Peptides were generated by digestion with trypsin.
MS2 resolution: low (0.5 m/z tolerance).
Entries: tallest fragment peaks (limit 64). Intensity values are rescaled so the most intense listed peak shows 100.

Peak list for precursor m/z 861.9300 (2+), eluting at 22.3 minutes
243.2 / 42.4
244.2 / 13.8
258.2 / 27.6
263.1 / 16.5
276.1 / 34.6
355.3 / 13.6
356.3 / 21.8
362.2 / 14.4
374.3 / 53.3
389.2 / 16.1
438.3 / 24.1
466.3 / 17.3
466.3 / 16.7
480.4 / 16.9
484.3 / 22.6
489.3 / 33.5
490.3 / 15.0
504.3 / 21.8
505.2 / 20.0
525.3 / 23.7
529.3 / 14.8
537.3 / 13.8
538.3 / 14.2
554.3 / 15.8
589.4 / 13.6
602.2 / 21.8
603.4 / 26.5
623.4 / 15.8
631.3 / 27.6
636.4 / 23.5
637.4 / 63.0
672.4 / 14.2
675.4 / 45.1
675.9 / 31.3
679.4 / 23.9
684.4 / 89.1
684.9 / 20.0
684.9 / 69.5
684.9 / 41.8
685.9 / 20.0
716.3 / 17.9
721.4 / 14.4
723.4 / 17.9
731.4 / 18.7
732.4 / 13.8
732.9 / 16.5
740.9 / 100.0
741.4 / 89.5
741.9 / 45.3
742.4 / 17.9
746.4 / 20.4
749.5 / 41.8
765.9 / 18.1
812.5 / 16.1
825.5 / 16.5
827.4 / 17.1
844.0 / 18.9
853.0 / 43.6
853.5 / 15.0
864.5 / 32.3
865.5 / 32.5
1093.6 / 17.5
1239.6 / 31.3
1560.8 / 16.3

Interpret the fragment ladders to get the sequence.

The precursor appears at m/z 861.9300 with charge 2+; its neutral mass is 1721.845 Da.

y series (read from the C-terminus; start 19.018, water plus a proton):
y 374.3: +355.3 = a gap, left open
y 489.3: +115.0 = D
y 636.4: +147.1 = F
y 749.5: +113.1 = L/I
y 864.5: +115.0 = D
y 1239.6: +375.1 = a gap, left open
Step from the last y ion to MH+: 483.3 = a gap, left open

We read the b series from the N-terminus, starting from a proton (1.007):
b2 243.2: +242.2 = a gap that fits E + L/I, or K/Q + N (order open)
b3 356.3: +113.1 = L/I
b4 484.3: +128.0 = K/Q
b5 631.3: +147.0 = possibly F, or M(+15.99)
b6 746.4: +115.1 = D

The complement of y 864.5 lies 113.0 from b 746.4: L/I

Putting the steps together: [242.2 Da]L(K/Q)[147.0 Da]DLDLFD[355.3 Da]. This is not a full sequence. Any L could be I.

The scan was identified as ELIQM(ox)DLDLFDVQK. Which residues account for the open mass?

EL accounts for the 242.2 gap (calc. 242.127).
M(ox) accounts for the 147.0 gap (calc. 147.035).
VQK accounts for the 355.3 gap (calc. 355.222).
Peptide mass: 1721.855 Da (calculated).

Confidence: 0.99
Labelled peaks:
243.2,b2
258.2,y2-NH3
356.3,b3
374.3,y3
466.3,b4-H2O
484.3,b4
489.3,y4
490.3,y4 isotope
603.4,a5
631.3,b5
636.4,y5
684.4,y11²⁺
731.4,y6-H2O
740.9,y12²⁺
746.4,b6
749.5,y6
853.0,prec-H2O²⁺
864.5,y7
1239.6,y10